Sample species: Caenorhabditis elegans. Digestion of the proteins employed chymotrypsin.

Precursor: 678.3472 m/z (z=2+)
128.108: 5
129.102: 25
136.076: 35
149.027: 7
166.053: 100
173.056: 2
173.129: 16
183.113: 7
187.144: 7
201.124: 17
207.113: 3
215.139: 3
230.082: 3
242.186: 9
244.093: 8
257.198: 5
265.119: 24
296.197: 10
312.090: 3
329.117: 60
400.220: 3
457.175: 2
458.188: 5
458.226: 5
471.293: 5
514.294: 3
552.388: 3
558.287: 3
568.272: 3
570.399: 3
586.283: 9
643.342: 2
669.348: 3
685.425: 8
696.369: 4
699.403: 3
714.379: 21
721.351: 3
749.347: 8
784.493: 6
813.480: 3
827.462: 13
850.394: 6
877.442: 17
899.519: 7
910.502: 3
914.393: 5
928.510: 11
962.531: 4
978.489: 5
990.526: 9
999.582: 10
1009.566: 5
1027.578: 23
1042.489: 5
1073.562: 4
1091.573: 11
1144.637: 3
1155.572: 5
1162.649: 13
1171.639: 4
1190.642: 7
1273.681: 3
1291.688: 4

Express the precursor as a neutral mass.
1354.680 Da, calculated as (m/z − 1.00728) × 2.

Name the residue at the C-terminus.
Methionine, written M.

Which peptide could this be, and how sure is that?
VTIKKDVDGAYM[Oxidation] (prob. 99%)

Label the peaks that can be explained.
{"Imm-Y": 136.08, "y1": 166.05, "int. DG": 173.06, "a2": 173.13, "b2-H2O": 183.11, "int. TI-CO": 187.14, "b2": 201.12, "int. TI": 215.14, "int. IK": 242.19, "int. DGA": 244.09, "int. KK": 257.20, "y2-CH4SO": 265.12, "b3-H2O": 296.20, "y2": 329.12, "y4": 457.18, "int. KDVD": 458.23, "int. KKDV": 471.29, "b10++": 514.29, "b5-H2O": 552.39, "b5": 570.40, "parent-H2O++": 669.35, "b6": 685.43, "b7": 784.49, "y8-CH4SO": 850.39, "b8": 899.52, "y8": 914.39, "y9-CH4SO": 978.49, "a10": 999.58, "b10-H2O": 1009.57, "b10": 1027.58, "y9": 1042.49, "y10-CH4SO": 1091.57, "y10": 1155.57, "a11": 1162.65, "b11": 1190.64}

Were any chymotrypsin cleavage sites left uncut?
The missed-cleavage count is 1, with no cut after Y11.

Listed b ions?
b2, b5, b6, b7, b8, b10 and b11.

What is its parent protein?
Keratin, type II cytoskeletal 1 (KRT1, P04264, Homo sapiens), residues 285 to 296.

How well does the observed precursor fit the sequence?
Computed m/z 678.3474, giving -0.3 ppm error.